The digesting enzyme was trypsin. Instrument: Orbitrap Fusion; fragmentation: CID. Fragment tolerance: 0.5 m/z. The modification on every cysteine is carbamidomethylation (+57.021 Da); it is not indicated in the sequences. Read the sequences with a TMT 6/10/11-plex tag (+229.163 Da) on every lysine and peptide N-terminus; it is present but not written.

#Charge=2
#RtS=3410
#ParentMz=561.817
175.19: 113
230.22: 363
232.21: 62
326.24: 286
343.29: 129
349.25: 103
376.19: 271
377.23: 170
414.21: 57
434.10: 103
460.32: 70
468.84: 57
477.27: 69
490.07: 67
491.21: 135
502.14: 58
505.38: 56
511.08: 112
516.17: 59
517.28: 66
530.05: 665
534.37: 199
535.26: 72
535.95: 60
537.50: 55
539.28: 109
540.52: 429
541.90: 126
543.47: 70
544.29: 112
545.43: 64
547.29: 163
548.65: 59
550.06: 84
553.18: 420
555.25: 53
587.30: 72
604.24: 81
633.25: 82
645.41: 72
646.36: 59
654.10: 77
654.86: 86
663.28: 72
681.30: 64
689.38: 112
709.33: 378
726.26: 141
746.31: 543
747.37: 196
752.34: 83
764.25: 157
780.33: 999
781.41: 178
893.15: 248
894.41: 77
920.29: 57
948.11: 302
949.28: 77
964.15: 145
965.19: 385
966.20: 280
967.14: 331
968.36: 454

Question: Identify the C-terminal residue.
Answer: Arginine, written R.

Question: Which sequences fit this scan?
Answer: FGGAFAPAR
Certainty: 98%

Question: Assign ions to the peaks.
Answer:
m/z 175.19: y1+
m/z 343.29: y3+
m/z 349.25: a1+
m/z 414.21: y4+
m/z 434.10: b2+
m/z 491.21: b3+
m/z 544.29: b4-H2O+
m/z 553.18: precursor-H2O++
m/z 681.30: a5+
m/z 689.38: y7+
m/z 709.33: b5+
m/z 746.31: y8+
m/z 747.37: y8+ isotope
m/z 752.34: a6+
m/z 780.33: b6+
m/z 781.41: b6+ isotope

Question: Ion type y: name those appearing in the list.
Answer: y1, y3, y4, y7 and y8.

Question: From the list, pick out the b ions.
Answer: b2, b3, b5 and b6.